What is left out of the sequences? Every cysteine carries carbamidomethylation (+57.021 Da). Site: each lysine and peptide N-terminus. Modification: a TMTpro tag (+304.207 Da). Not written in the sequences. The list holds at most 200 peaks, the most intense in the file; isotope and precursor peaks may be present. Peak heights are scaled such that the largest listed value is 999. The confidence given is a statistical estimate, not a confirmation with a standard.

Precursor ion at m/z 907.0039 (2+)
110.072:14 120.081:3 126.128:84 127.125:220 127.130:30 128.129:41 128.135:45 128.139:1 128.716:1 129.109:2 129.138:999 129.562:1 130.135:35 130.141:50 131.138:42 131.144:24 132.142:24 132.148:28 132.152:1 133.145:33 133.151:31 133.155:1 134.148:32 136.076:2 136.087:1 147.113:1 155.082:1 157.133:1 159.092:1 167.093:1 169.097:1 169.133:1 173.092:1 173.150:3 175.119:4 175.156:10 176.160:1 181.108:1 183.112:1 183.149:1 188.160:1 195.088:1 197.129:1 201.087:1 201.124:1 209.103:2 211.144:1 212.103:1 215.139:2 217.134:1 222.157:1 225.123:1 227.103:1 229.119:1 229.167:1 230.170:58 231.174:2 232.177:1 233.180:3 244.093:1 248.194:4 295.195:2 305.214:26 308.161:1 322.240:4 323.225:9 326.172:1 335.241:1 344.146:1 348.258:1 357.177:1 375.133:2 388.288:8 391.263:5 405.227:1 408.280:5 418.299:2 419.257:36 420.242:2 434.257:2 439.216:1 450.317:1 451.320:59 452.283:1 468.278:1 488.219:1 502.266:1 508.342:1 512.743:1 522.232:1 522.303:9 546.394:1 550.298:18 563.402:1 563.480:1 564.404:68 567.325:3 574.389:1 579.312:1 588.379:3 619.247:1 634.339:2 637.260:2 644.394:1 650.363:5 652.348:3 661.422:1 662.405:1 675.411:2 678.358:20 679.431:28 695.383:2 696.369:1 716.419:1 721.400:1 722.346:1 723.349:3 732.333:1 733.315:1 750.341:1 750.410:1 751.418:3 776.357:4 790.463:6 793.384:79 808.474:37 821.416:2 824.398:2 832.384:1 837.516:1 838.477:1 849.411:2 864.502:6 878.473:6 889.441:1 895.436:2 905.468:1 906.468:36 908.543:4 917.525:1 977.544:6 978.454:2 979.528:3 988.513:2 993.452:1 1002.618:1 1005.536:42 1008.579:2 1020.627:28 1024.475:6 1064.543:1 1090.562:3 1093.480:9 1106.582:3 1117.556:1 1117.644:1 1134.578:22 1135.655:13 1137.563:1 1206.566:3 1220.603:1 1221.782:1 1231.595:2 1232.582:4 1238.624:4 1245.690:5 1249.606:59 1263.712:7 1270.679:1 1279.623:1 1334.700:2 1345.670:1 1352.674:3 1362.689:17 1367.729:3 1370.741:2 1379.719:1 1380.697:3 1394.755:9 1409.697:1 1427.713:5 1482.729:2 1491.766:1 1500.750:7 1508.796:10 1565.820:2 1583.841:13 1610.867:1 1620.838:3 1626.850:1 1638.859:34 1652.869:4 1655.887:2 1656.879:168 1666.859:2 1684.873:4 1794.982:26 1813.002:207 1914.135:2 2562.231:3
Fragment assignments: 451.320 y1 +K; 564.404 y2 +L; 679.431 y3 +D; 808.474 y4 +E; 1020.627 y6 +LV; 1135.655 y7 +D; 1263.712 y8 +Q; 1394.755 y9 +M; 419.257 b1 +N; 550.298 b2 +M; 678.358 b3 +Q; 793.384 b4 +D; 1005.536 b6 +LV; 1134.578 b7 +E; 1249.606 b8 +D; 1362.689 b9 +L; 546.394 y2-H2O; 661.422 y3-H2O; 662.405 y3-NH3; 790.463 y4-H2O; 1002.618 y6-H2O; 1117.644 y7-H2O; 776.357 b4-NH3; 889.441 b5-NH3; 988.513 b6-NH3; 1117.556 b7-NH3; 1231.595 b8-H2O; 1232.582 b8-NH3; 1345.670 b9-NH3; 391.263 a1; 522.303 a2; 650.363 a3; 977.544 a6; 1106.582 a7; 1334.700 a9; 1813.002 precursor; 201.124 internal-DL-CO; 229.119 internal-DL; 244.093 internal-QD; 344.146 internal-VED; 357.177 internal-QDL; 375.133 internal-MQD; 488.219 internal-MQDL; 305.214 tag ion; 126.128 tag reporter; 127.125 tag reporter; 127.130 tag reporter; 128.129 tag reporter; 128.135 tag reporter; 128.139 tag reporter; 129.138 tag reporter; 130.135 tag reporter; 130.141 tag reporter; 131.138 tag reporter; 131.144 tag reporter; 132.142 tag reporter; 132.148 tag reporter; 132.152 tag reporter; 133.145 tag reporter; 133.151 tag reporter; 133.155 tag reporter; 134.148 tag reporter
Best match: NMQDLVEDLK - firm
Mods: only the fixed ones; Molecular formula: C66[13C]14H135N15[15N]4O25S; Monoisotopic mass: 1811.9948 Da; Mass error: -0.9 ppm; Share of listed intensity explained: 80%; Cleavages seen: 8 of 9; From protein: Keratin, type II cytoskeletal 6B (KRT6B, P04259); Location: 241-250; Taxon: Homo sapiens

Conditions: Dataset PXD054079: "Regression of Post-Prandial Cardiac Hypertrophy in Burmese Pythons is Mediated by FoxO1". Species: Python bivittatus. Recorded for this sample: material: heart ventricle tissue; mixed: pooled feeding timepoints (TMT multiplex). Proteolytic enzyme: trypsin. Instrument: Q Exactive HF-X. Charge deconvolution was applied to those fragments whose charge was readable.